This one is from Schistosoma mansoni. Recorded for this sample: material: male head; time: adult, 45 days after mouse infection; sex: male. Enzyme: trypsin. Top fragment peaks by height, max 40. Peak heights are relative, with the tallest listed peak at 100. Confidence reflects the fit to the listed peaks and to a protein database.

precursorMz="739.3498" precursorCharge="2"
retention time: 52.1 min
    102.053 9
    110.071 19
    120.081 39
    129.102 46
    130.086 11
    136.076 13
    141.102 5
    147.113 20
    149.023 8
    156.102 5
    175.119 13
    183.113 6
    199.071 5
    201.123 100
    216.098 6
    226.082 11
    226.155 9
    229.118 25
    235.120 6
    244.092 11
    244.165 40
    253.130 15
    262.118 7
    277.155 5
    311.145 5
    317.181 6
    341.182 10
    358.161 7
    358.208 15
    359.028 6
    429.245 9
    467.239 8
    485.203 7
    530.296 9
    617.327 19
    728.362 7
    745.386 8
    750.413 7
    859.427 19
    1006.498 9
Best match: DIENFNQSTANPK (99%)
Modified residues: none; Elemental formula: C62H96N18O24; Calculated mass: 1476.6845 Da; Mass error: +0.4 ppm; Intensity explained: 75%; Bonds covered: 11 of 12; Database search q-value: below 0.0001; Source protein: Glycos_transf_1 domain-containing protein (A0A5K4F0U1); Protein positions: 48-60; Measured neutral mass: 1476.685 Da; Residues whose order the peaks leave open: D1-I2
Fragment annotation: 120.081 -> imm. F, 129.102 -> y1-H2O, 130.086 -> y1-NH3, 147.113 -> y1, 201.123 -> a2, 216.098 -> internal-QS, 226.082 -> internal-EN-H2O, 226.155 -> y2-H2O, 229.118 -> b2, 244.092 -> internal-EN, 244.165 -> y2, 262.118 -> internal-NF, 341.182 -> y3-NH3, 358.161 -> b3, 358.208 -> y3, 429.245 -> y4, 530.296 -> y5, 617.327 -> y6, 728.362 -> y7-NH3, 745.386 -> y7, 859.427 -> y8, 1006.498 -> y9